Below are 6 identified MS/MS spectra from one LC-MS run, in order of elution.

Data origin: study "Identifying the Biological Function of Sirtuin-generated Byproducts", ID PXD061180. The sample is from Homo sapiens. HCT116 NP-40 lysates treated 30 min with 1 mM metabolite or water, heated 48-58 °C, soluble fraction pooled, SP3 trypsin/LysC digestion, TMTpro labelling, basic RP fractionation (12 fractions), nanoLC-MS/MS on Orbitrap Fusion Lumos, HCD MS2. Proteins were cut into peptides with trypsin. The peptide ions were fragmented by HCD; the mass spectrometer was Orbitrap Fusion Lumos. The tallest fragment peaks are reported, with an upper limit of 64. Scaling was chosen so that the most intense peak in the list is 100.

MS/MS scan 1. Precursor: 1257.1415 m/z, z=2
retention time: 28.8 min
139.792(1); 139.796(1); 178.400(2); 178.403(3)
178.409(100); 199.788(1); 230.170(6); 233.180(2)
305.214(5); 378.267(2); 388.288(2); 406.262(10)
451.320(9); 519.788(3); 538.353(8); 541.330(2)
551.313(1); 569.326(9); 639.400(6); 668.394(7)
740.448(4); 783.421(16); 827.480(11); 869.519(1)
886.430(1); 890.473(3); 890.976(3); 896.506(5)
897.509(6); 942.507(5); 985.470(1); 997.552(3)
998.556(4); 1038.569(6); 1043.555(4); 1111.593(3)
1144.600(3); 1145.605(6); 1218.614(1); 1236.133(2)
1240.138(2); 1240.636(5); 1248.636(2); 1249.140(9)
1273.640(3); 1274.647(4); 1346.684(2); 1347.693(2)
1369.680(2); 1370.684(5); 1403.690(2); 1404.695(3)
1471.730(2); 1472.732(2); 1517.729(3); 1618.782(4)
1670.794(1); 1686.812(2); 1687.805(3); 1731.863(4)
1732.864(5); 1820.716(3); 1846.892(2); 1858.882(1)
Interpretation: (+304.21)-TYVDLTNEETTDSTTSK(+304.21) (very strong)
Precursor mass error: +0.3 ppm
Protein match: Tyrosyl-DNA phosphodiesterase 2 (TDP2, O95551)
Residues: 83-99
Protein's organism: Homo sapiens
Observed mass: 2512.268 Da
Explained peaks:
139.792(1) = n/a; 139.796(1) = n/a; 178.400(2) = n/a; 178.403(3) = n/a
178.409(100) = n/a; 199.788(1) = n/a; 230.170(6) = n/a; 233.180(2) = n/a
305.214(5) = intact tag; 378.267(2) = a1; 388.288(2) = n/a; 406.262(10) = b1
451.320(9) = y1; 519.788(3) = n/a; 538.353(8) = y2; 541.330(2) = a2
551.313(1) = b2-H2O; 569.326(9) = b2; 639.400(6) = y3; 668.394(7) = b3
740.448(4) = y4; 783.421(16) = b4; 827.480(11) = y5; 869.519(1) = n/a
886.430(1) = n/a; 890.473(3) = n/a; 890.976(3) = n/a; 896.506(5) = b5
897.509(6) = b5 13C; 942.507(5) = y6; 985.470(1) = n/a; 997.552(3) = b6
998.556(4) = b6 13C; 1038.569(6) = n/a; 1043.555(4) = y7; 1111.593(3) = b7
1144.600(3) = y8; 1145.605(6) = n/a; 1218.614(1) = n/a; 1236.133(2) = n/a
1240.138(2) = n/a; 1240.636(5) = b8; 1248.636(2) = precursor-NH3^2; 1249.140(9) = n/a
1273.640(3) = y9; 1274.647(4) = y9 13C; 1346.684(2) = n/a; 1347.693(2) = n/a
1369.680(2) = b9; 1370.684(5) = n/a; 1403.690(2) = n/a; 1404.695(3) = n/a
1471.730(2) = n/a; 1472.732(2) = n/a; 1517.729(3) = n/a; 1618.782(4) = n/a
1670.794(1) = n/a; 1686.812(2) = b12; 1687.805(3) = b12 13C; 1731.863(4) = n/a
1732.864(5) = n/a; 1820.716(3) = n/a; 1846.892(2) = n/a; 1858.882(1) = n/a

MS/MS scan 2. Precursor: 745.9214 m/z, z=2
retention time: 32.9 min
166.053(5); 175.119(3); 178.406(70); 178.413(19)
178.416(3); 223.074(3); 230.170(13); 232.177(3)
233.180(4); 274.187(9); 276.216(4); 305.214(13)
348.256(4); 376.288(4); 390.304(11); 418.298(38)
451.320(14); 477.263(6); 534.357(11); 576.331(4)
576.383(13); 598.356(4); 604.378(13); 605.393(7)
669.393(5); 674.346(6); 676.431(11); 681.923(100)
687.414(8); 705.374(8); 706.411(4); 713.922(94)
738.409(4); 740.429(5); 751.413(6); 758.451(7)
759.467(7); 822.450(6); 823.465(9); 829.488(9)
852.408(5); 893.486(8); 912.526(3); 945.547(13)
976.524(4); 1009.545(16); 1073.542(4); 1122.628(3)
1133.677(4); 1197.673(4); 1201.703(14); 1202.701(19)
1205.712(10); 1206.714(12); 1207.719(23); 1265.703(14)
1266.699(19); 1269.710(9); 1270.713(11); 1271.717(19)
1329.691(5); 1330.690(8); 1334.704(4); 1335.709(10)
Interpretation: (+304.21)-LWM(+15.99)AAM(+15.99)K(+304.21) (very strong)
Precursor mass error: +0.0 ppm
Protein match: Glutathione S-transferase omega-1 (GSTO1, P78417)
Residues: 201-207
Protein's organism: Homo sapiens
Observed mass: 1489.828 Da
Explained peaks:
166.053(5) = n/a; 175.119(3) = n/a; 178.406(70) = n/a; 178.413(19) = n/a
178.416(3) = n/a; 223.074(3) = n/a; 230.170(13) = n/a; 232.177(3) = n/a
233.180(4) = n/a; 274.187(9) = n/a; 276.216(4) = n/a; 305.214(13) = intact tag
348.256(4) = n/a; 376.288(4) = n/a; 390.304(11) = a1; 418.298(38) = b1
451.320(14) = y1; 477.263(6) = n/a; 534.357(11) = y2-CH4SO; 576.331(4) = n/a
576.383(13) = a2; 598.356(4) = y2; 604.378(13) = b2; 605.393(7) = y3-CH4SO
669.393(5) = y3; 674.346(6) = n/a; 676.431(11) = y4-CH4SO; 681.923(100) = n/a
687.414(8) = b3-CH4SO; 705.374(8) = n/a; 706.411(4) = n/a; 713.922(94) = precursor-CH4SO^2
738.409(4) = n/a; 740.429(5) = y4; 751.413(6) = b3; 758.451(7) = b4-CH4SO
759.467(7) = n/a; 822.450(6) = b4; 823.465(9) = y5-CH4SO; 829.488(9) = b5-CH4SO
852.408(5) = n/a; 893.486(8) = b5; 912.526(3) = n/a; 945.547(13) = n/a
976.524(4) = b6-CH4SO; 1009.545(16) = y6-CH4SO; 1073.542(4) = y6; 1122.628(3) = n/a
1133.677(4) = n/a; 1197.673(4) = n/a; 1201.703(14) = n/a; 1202.701(19) = n/a
1205.712(10) = n/a; 1206.714(12) = n/a; 1207.719(23) = n/a; 1265.703(14) = n/a
1266.699(19) = n/a; 1269.710(9) = n/a; 1270.713(11) = n/a; 1271.717(19) = n/a
1329.691(5) = n/a; 1330.690(8) = n/a; 1334.704(4) = n/a; 1335.709(10) = n/a

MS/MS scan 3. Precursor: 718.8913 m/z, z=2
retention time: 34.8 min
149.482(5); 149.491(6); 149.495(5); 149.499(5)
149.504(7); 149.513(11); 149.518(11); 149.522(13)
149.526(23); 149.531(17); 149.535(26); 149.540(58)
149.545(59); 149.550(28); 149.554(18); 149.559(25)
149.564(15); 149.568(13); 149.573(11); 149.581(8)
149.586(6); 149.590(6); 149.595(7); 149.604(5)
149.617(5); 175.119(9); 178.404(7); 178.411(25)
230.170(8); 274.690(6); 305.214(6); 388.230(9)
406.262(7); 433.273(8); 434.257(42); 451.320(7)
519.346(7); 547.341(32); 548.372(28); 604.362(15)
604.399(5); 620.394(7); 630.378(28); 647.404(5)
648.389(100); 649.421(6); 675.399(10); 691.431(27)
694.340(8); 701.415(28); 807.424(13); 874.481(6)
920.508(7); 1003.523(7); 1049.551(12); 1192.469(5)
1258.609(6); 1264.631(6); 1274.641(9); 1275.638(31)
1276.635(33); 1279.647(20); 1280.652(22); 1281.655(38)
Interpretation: (+304.21)-EEMLLEVNR (strong)
Precursor mass error: +1.0 ppm
Protein match: Choline kinase alpha (CHKA, P35790)
Residues: 403-411
Protein's organism: Homo sapiens
Observed mass: 1435.768 Da
Explained peaks:
149.482(5) = n/a; 149.491(6) = n/a; 149.495(5) = n/a; 149.499(5) = n/a
149.504(7) = n/a; 149.513(11) = n/a; 149.518(11) = n/a; 149.522(13) = n/a
149.526(23) = n/a; 149.531(17) = n/a; 149.535(26) = n/a; 149.540(58) = n/a
149.545(59) = n/a; 149.550(28) = n/a; 149.554(18) = n/a; 149.559(25) = n/a
149.564(15) = n/a; 149.568(13) = n/a; 149.573(11) = n/a; 149.581(8) = n/a
149.586(6) = n/a; 149.590(6) = n/a; 149.595(7) = n/a; 149.604(5) = n/a
149.617(5) = n/a; 175.119(9) = y1; 178.404(7) = n/a; 178.411(25) = n/a
230.170(8) = n/a; 274.690(6) = n/a; 305.214(6) = intact tag; 388.230(9) = y3
406.262(7) = a1; 433.273(8) = n/a; 434.257(42) = b1; 451.320(7) = n/a
519.346(7) = n/a; 547.341(32) = n/a; 548.372(28) = n/a; 604.362(15) = n/a
604.399(5) = n/a; 620.394(7) = n/a; 630.378(28) = n/a; 647.404(5) = n/a
648.389(100) = n/a; 649.421(6) = n/a; 675.399(10) = n/a; 691.431(27) = n/a
694.340(8) = b3; 701.415(28) = n/a; 807.424(13) = b4; 874.481(6) = y7
920.508(7) = b5; 1003.523(7) = y8; 1049.551(12) = b6; 1192.469(5) = n/a
1258.609(6) = n/a; 1264.631(6) = n/a; 1274.641(9) = n/a; 1275.638(31) = n/a
1276.635(33) = n/a; 1279.647(20) = n/a; 1280.652(22) = n/a; 1281.655(38) = n/a

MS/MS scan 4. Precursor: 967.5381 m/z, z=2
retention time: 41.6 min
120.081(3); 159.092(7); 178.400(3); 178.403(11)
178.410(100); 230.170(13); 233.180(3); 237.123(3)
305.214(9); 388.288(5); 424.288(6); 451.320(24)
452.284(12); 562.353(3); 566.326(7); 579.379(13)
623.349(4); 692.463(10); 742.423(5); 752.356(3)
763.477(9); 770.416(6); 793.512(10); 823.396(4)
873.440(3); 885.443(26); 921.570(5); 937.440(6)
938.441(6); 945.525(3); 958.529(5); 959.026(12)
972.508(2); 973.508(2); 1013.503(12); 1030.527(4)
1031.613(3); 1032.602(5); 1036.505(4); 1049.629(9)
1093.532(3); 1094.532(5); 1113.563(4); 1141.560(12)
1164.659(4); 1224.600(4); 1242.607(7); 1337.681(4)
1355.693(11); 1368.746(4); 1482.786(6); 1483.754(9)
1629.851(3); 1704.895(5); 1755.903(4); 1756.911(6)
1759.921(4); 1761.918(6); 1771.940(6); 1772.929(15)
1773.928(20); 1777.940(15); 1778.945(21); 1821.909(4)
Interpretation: (+304.21)-FNGFDQQTLQK(+304.21) (very strong)
Precursor mass error: +3.2 ppm
Protein match: Rho GTPase-activating protein 29 (ARHGAP29, Q52LW3)
Residues: 1069-1079
Protein's organism: Homo sapiens
Observed mass: 1933.062 Da
Explained peaks:
120.081(3) = Imm-F; 159.092(7) = n/a; 178.400(3) = n/a; 178.403(11) = n/a
178.410(100) = n/a; 230.170(13) = n/a; 233.180(3) = n/a; 237.123(3) = n/a
305.214(9) = intact tag; 388.288(5) = n/a; 424.288(6) = a1; 451.320(24) = y1
452.284(12) = b1; 562.353(3) = y2-NH3; 566.326(7) = b2; 579.379(13) = y2
623.349(4) = b3; 692.463(10) = y3; 742.423(5) = a4; 752.356(3) = n/a
763.477(9) = n/a; 770.416(6) = b4; 793.512(10) = y4; 823.396(4) = n/a
873.440(3) = n/a; 885.443(26) = b5; 921.570(5) = y5; 937.440(6) = n/a
938.441(6) = n/a; 945.525(3) = n/a; 958.529(5) = precursor-H2O^2; 959.026(12) = precursor-NH3^2
972.508(2) = n/a; 973.508(2) = n/a; 1013.503(12) = b6; 1030.527(4) = n/a
1031.613(3) = y6-H2O; 1032.602(5) = y6-NH3; 1036.505(4) = n/a; 1049.629(9) = y6
1093.532(3) = n/a; 1094.532(5) = n/a; 1113.563(4) = a7; 1141.560(12) = b7
1164.659(4) = y7; 1224.600(4) = b8-H2O; 1242.607(7) = b8; 1337.681(4) = b9-H2O
1355.693(11) = b9; 1368.746(4) = y9; 1482.786(6) = y10; 1483.754(9) = b10
1629.851(3) = n/a; 1704.895(5) = n/a; 1755.903(4) = n/a; 1756.911(6) = n/a
1759.921(4) = n/a; 1761.918(6) = n/a; 1771.940(6) = n/a; 1772.929(15) = n/a
1773.928(20) = n/a; 1777.940(15) = n/a; 1778.945(21) = n/a; 1821.909(4) = n/a

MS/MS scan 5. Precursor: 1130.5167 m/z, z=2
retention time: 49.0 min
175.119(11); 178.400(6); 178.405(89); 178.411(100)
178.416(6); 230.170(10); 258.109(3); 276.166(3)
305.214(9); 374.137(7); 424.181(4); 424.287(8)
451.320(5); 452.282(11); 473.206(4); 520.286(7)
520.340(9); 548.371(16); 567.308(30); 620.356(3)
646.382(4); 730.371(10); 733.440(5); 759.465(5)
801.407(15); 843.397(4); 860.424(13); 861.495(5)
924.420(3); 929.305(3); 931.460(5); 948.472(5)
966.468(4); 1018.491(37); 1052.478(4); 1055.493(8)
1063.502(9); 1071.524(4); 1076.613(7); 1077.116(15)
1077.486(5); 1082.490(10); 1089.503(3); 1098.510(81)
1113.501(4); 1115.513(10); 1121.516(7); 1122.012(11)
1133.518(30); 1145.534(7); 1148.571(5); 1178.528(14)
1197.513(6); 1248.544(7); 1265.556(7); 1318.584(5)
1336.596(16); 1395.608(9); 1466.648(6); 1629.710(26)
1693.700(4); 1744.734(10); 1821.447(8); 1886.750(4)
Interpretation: (+304.21)-FDYAFDDSAPNEM(+15.99)VYR (very strong)
Precursor mass error: +3.3 ppm
Protein match: Kinesin-like protein KIF2A (KIF2A, O00139)
Residues: 276-291
Protein's organism: Homo sapiens
Observed mass: 2259.019 Da
Explained peaks:
175.119(11) = y1; 178.400(6) = n/a; 178.405(89) = n/a; 178.411(100) = n/a
178.416(6) = n/a; 230.170(10) = n/a; 258.109(3) = n/a; 276.166(3) = n/a
305.214(9) = intact tag; 374.137(7) = n/a; 424.181(4) = n/a; 424.287(8) = a1
451.320(5) = n/a; 452.282(11) = b1; 473.206(4) = n/a; 520.286(7) = y4-CH4SO
520.340(9) = n/a; 548.371(16) = n/a; 567.308(30) = b2; 620.356(3) = n/a
646.382(4) = n/a; 730.371(10) = b3; 733.440(5) = n/a; 759.465(5) = n/a
801.407(15) = b4; 843.397(4) = n/a; 860.424(13) = y7-CH4SO; 861.495(5) = n/a
924.420(3) = y7; 929.305(3) = n/a; 931.460(5) = y8-CH4SO; 948.472(5) = b5
966.468(4) = n/a; 1018.491(37) = y9-CH4SO; 1052.478(4) = n/a; 1055.493(8) = n/a
1063.502(9) = b6; 1071.524(4) = n/a; 1076.613(7) = n/a; 1077.116(15) = n/a
1077.486(5) = n/a; 1082.490(10) = y9; 1089.503(3) = n/a; 1098.510(81) = precursor-CH4SO^2
1113.501(4) = n/a; 1115.513(10) = n/a; 1121.516(7) = n/a; 1122.012(11) = n/a
1133.518(30) = y10-CH4SO; 1145.534(7) = n/a; 1148.571(5) = n/a; 1178.528(14) = b7
1197.513(6) = y10; 1248.544(7) = y11-CH4SO; 1265.556(7) = b8; 1318.584(5) = b9-H2O
1336.596(16) = b9; 1395.608(9) = y12-CH4SO; 1466.648(6) = y13-CH4SO; 1629.710(26) = y14-CH4SO
1693.700(4) = y14; 1744.734(10) = y15-CH4SO; 1821.447(8) = n/a; 1886.750(4) = n/a

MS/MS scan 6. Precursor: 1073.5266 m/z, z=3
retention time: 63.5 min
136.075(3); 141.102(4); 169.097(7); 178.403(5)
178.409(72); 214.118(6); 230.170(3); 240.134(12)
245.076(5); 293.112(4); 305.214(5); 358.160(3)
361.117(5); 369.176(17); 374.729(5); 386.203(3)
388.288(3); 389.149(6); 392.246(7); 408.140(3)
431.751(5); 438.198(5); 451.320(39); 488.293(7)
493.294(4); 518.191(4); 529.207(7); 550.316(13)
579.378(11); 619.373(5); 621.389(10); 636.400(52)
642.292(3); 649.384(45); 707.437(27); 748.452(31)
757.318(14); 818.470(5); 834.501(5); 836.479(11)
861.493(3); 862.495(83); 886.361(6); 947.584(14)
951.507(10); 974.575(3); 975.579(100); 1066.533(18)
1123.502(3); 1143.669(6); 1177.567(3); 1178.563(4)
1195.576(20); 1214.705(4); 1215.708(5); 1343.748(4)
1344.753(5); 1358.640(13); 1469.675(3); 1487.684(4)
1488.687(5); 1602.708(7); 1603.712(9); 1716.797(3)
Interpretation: (+304.21)-STGVVNIPAAEC(+57.02)LDEYEDDEAGQK(+304.21) (very strong)
Precursor mass error: -0.1 ppm
Protein match: PRKC apoptosis WT1 regulator protein (PAWR, Q96IZ0)
Residues: 162-185
Protein's organism: Homo sapiens
Observed mass: 3217.558 Da
Explained peaks:
136.075(3) = Imm-Y; 141.102(4) = int. PA-CO; 169.097(7) = int. PA; 178.403(5) = n/a
178.409(72) = n/a; 214.118(6) = int. VN; 230.170(3) = n/a; 240.134(12) = int. PAA
245.076(5) = int. DE; 293.112(4) = int. EY; 305.214(5) = intact tag; 358.160(3) = int. LDE
361.117(5) = int. AEC(+57.02); 369.176(17) = int. PAAE; 374.729(5) = n/a; 386.203(3) = n/a
388.288(3) = n/a; 389.149(6) = int. C(+57.02)LD; 392.246(7) = b1; 408.140(3) = int. DEY
431.751(5) = n/a; 438.198(5) = n/a; 451.320(39) = y1; 488.293(7) = n/a
493.294(4) = b2; 518.191(4) = int. EC(+57.02)LD; 529.207(7) = int. PAAEC(+57.02); 550.316(13) = b3
579.378(11) = y2; 619.373(5) = y3-NH3; 621.389(10) = a4; 636.400(52) = y3
642.292(3) = int. PAAEC(+57.02)L; 649.384(45) = b4; 707.437(27) = y4; 748.452(31) = b5
757.318(14) = n/a; 818.470(5) = y5-H2O; 834.501(5) = a6; 836.479(11) = y5
861.493(3) = n/a; 862.495(83) = b6; 886.361(6) = n/a; 947.584(14) = a7
951.507(10) = y6; 974.575(3) = n/a; 975.579(100) = b7; 1066.533(18) = y7
1123.502(3) = n/a; 1143.669(6) = b9; 1177.567(3) = y8-H2O; 1178.563(4) = y8-H2O 13C
1195.576(20) = y8; 1214.705(4) = b10; 1215.708(5) = b10 13C; 1343.748(4) = b11
1344.753(5) = b11 13C; 1358.640(13) = y9; 1469.675(3) = y10-H2O; 1487.684(4) = y10
1488.687(5) = y10 13C; 1602.708(7) = y11; 1603.712(9) = y11 13C; 1716.797(3) = n/a